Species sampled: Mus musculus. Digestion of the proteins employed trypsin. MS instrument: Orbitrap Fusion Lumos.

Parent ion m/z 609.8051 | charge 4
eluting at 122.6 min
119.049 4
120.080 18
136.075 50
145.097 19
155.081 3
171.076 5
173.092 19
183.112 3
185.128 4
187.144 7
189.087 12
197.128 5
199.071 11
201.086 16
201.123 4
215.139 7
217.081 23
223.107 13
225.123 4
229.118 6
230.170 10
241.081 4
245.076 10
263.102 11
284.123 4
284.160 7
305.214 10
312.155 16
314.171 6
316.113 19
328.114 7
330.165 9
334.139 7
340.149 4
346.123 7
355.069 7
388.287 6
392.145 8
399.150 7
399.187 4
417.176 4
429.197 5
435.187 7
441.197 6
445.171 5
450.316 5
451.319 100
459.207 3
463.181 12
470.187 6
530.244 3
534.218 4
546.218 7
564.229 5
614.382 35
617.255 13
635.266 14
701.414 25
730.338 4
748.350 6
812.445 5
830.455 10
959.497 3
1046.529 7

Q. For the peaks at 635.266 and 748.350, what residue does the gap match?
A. Peak-to-peak difference 113.084; matches leucine or isoleucine (L/I), residue mass 113.084.

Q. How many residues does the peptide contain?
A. A total of 19 residues.

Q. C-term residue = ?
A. Lysine, i.e. K.

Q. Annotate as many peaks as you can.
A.
| m/z | ion |
|---|---|
| 451.319 | y1 |
| 614.382 | y2 |
| 701.414 | y3 |
| 830.455 | y4 |
| 959.497 | y5 |
| 1046.529 | y6 |
| 173.092 | b2 |
| 435.187 | b4 |
| 564.229 | b5 |
| 635.266 | b6 |
| 748.350 | b7 |
| 812.445 | y4-H2O |
| 155.081 | b2-H2O |
| 417.176 | b4-H2O |
| 546.218 | b5-H2O |
| 617.255 | b6-H2O |
| 730.338 | b7-H2O |
| 145.097 | a2 |
| 183.112 | LS-H2O internal |
| 185.128 | AI internal |
| 187.144 | TL-CO internal |
| 189.087 | DT-CO internal |
| 197.128 | TL-H2O internal |
| 199.071 | DT-H2O internal |
| 201.086 | EA internal |
| 201.123 | LS internal |
| 215.139 | TL internal |
| 217.081 | DT internal |
| 229.118 | LD internal |
| 245.076 | DE internal |
| 263.102 | FD internal |
| 312.155 | LDT-H2O internal |
| 314.171 | EAI internal |
| 316.113 | DEA internal |
| 328.114 | SEE-H2O internal |
| 330.165 | LDT internal |
| 334.139 | AFD internal |
| 346.123 | SEE internal |
| 392.145 | FDE internal |
| 429.197 | DEAI internal |
| 459.207 | ELDT internal |
| 463.181 | AFDE internal |
| 120.080 | Imm-F |
| 136.075 | Imm-Y |
| 305.214 | intact tag |

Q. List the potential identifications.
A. TAFDEAIAELDTLSEESYK[TMTpro]
Estimated probability: 99%

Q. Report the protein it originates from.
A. 14-3-3 protein zeta/delta (Ywhaz, P63101), residues 194 to 212.